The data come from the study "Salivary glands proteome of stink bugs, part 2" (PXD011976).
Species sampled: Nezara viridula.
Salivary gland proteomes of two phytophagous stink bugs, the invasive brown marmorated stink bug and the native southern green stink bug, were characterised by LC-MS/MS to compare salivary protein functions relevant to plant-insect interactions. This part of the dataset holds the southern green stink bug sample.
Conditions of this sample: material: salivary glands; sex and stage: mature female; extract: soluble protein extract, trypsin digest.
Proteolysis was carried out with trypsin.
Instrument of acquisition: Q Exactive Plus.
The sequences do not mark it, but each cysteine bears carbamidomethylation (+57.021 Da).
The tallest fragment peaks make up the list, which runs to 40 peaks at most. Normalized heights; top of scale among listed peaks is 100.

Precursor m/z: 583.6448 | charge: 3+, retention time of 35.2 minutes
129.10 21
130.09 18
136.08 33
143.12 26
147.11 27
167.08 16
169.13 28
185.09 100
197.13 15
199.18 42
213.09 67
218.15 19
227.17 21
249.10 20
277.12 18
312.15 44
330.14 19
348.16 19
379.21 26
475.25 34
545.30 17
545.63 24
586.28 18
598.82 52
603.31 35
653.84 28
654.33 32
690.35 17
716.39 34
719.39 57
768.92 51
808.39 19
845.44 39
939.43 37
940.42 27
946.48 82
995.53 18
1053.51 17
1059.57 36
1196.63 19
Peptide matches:
1. DPVLQHLTELQEQAK | very high
PTMs: none; Mass error: +1.2 ppm; Share of listed intensity explained: 74%; Source protein: Staphylococcal nuclease domain-containing protein 1 (NEZAVI_LOCUS5186, A0A9P0EE14); Position in protein: 141-155; Species: Nezara viridula; Neutral mass: 1747.913 Da; Order taken from the database: L4-Q5, E12-Q13
Ions assigned:
129.10 21 y1-H2O+
130.09 18 y1-NH3+
136.08 33 ?
143.12 26 ?
147.11 27 y1+
167.08 16 ?
169.13 28 PV-CO internal
185.09 100 a2+
197.13 15 PV internal
199.18 42 ?
213.09 67 b2+
218.15 19 y2+
227.17 21 ?
249.10 20 ?
277.12 18 ?
312.15 44 b3+
330.14 19 ?
348.16 19 ?
379.21 26 LQH internal
475.25 34 y4+
545.30 17 y14+++
545.63 24 y14+++ M+1
586.28 18 y5-NH3+
598.82 52 y10++
603.31 35 y5+
653.84 28 y11-H2O++
654.33 32 y11-NH3++
690.35 17 b6+
716.39 34 y6+
719.39 57 y12++
768.92 51 y13++
808.39 19 ?
845.44 39 y7+
939.43 37 ?
940.42 27 ?
946.48 82 y8+
995.53 18 ?
1053.51 17 ?
1059.57 36 y9+
1196.63 19 y10+